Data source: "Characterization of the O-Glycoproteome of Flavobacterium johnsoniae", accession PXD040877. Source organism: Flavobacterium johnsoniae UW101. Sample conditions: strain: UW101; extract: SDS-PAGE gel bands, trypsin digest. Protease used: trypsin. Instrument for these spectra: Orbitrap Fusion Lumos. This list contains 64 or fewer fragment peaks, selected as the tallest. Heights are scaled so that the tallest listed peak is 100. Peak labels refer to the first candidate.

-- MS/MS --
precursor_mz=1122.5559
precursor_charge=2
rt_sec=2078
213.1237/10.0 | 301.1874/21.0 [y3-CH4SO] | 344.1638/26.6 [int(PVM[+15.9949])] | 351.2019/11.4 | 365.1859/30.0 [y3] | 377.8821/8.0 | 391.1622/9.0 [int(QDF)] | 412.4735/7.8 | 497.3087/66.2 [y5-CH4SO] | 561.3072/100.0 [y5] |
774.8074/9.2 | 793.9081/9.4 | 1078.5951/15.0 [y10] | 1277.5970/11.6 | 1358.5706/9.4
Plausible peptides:
  SAVQDFKNEM[+15.9949]GYIAIPVM[+15.9949]AK	60%
  anything else	40%
Precursor neutral mass: 2243.097 Da